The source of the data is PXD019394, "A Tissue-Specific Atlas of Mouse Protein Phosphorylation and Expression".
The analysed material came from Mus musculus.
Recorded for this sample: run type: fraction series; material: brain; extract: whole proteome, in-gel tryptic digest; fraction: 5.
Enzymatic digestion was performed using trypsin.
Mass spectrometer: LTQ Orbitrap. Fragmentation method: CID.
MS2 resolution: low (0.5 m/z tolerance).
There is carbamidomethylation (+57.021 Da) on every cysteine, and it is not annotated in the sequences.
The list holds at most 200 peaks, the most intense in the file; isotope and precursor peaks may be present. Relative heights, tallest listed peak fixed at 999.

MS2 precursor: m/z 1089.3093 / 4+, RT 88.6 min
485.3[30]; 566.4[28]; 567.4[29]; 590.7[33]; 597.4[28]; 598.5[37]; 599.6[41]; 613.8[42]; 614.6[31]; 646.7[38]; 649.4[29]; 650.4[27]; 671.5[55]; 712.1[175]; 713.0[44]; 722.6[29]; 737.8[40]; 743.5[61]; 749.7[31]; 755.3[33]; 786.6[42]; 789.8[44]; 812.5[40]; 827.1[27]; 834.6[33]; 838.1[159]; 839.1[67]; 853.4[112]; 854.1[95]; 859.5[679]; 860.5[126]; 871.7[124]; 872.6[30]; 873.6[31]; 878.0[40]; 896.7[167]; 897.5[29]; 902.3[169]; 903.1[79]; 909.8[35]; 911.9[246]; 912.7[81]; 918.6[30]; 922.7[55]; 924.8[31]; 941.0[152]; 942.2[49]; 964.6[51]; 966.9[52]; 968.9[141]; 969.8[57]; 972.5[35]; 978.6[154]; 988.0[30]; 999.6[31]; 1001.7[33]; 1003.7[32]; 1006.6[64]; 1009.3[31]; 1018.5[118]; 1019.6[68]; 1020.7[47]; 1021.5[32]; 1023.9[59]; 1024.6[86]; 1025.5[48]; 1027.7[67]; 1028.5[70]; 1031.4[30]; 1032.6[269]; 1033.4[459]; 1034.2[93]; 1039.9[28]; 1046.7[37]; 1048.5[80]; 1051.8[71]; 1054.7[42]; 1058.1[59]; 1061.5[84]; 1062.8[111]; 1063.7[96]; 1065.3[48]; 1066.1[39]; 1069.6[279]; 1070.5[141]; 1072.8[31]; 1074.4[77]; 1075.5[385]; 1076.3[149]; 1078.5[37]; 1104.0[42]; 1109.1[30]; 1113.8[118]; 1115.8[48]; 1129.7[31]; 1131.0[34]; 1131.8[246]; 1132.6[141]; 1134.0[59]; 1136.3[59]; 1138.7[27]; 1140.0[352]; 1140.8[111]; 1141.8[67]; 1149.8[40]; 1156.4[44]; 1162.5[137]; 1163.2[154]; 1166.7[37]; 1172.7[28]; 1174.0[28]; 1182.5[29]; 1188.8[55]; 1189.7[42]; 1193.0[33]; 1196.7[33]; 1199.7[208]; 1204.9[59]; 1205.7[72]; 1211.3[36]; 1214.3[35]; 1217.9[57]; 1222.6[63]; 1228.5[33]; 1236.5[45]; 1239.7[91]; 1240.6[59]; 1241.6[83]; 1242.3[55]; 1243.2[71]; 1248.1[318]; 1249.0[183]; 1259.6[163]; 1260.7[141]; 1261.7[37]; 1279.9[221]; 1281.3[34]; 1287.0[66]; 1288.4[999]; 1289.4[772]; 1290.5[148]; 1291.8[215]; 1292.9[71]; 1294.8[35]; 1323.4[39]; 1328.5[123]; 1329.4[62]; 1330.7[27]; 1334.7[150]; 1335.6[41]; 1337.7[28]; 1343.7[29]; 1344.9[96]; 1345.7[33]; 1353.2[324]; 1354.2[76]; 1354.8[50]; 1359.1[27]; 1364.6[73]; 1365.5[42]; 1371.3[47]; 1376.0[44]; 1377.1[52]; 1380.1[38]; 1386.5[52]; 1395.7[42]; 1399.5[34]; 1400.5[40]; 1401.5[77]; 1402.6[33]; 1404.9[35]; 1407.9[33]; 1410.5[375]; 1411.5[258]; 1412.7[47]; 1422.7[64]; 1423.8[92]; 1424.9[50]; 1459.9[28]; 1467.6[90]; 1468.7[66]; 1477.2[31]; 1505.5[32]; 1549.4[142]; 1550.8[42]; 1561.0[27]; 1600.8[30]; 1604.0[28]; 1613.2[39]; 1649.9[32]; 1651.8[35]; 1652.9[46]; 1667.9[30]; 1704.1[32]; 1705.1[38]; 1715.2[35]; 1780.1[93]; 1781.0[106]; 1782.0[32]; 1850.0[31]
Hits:
1. LLQQMEQFIQYLDEPTVNTQIFPHVTHGFLDTNPAIR, 99%
Modified residues: none
Molecular formula: C198H301N51O58S
Error: +4.3 ppm
Matched intensity: 27%
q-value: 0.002
Protein's organism: Mus musculus
Peak assignments:
  1288.4 y23²⁺
  859.5 y23³⁺
  1075.5 y28³⁺
  1410.5 y25²⁺
  1140.0 y20²⁺
  1248.1 y32³⁺
  1131.8 b9
  902.3 y24³⁺
  1259.6 b10
  838.1 y15²⁺
  1260.7 b10 M+1
  1132.6 b9 M+1
  1018.5 b8
  853.4 b7-H2O or y23-H2O³⁺
  1423.8 y13-NH3
  1239.7 y22²⁺
  1241.6 b10-H2O
  1019.6 b8 M+1
  743.5 b6
  1424.9 y13-NH3 M+1
  1046.7 y9